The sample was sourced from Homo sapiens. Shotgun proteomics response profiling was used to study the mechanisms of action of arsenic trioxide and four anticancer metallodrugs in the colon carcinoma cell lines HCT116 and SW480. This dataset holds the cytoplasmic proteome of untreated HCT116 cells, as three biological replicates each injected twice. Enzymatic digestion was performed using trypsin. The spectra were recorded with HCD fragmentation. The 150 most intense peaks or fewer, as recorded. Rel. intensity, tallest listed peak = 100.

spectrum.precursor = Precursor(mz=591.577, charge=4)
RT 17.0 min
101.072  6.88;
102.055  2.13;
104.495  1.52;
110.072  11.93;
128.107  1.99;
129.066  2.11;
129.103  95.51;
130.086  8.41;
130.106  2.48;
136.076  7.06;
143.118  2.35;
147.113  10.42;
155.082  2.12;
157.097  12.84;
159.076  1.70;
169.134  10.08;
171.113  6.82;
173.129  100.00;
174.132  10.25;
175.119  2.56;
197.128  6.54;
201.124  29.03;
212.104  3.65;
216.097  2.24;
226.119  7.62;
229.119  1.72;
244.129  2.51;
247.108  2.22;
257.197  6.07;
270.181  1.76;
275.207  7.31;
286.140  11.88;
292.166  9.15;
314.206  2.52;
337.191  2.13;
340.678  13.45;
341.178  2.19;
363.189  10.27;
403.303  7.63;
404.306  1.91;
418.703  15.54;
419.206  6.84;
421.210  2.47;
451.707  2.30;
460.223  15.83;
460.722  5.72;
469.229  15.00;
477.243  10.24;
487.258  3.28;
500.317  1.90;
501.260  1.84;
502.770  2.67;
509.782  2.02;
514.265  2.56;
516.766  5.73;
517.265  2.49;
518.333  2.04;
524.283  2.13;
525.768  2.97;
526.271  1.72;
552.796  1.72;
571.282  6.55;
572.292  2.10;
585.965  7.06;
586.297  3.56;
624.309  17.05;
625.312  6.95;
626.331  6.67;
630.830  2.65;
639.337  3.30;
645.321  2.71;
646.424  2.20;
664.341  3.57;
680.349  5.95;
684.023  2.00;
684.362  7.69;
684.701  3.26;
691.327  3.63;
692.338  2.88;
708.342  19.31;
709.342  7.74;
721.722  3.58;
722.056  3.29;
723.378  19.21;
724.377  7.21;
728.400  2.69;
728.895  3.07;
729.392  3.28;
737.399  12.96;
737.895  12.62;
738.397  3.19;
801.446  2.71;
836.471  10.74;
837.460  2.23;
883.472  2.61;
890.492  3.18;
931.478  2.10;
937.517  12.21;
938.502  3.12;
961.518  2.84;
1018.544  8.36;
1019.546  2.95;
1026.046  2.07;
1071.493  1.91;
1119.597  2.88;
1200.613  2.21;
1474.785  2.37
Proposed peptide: SLIGVEYKPVSATGAEDKDKKK - secure
Modifications: none
Chemical formula: C104H175N27O35
Theoretical neutral mass: 2362.2744 Da
Protein: Bifunctional glutamate/proline--tRNA ligase (EPRS1, P07814)
Protein positions: 944-965
Measured neutral mass: 2362.279 Da
Order taken from the database: S1-L2, G4-Y7, P9-V10, S11-A12, E16-D17
Fragment matches: 102.055 = imm E | 129.103 = y1-18 | 130.086 = y1-17 | 130.106 = y1-18+i | 136.076 = imm Y | 147.113 = y1 | 173.129 = a2 | 174.132 = a2+i | 201.124 = b2 | 257.197 = y2-18 | 270.181 = int IGV | 275.207 = y2 | 286.140 = int GVE | 314.206 = b3 | 403.303 = y3 | 404.306 = y3+i | 421.210 = int EYK | 500.317 = y4-18 | 501.260 = y9-17^2 | 509.782 = y9^2 | 518.333 = y4 | 630.830 = y12-17^2 | 639.337 = y12^2 | 646.424 = y5 | 680.349 = y13-17^2 | 684.023 = y19^3 | 721.722 = y20^3 | 722.056 = y20^3+i | 728.400 = b15-18^2 | 728.895 = b15-17^2 | 729.392 = b15-17^2+i | 737.399 = b15^2 | 737.895 = b15^2+i | 738.397 = b15^2+2i | 801.446 = y15^2 | 890.492 = b8 | 938.502 = y17-18^2 | 961.518 = y8 | 1018.544 = y9 | 1019.546 = y9+i | 1119.597 = y10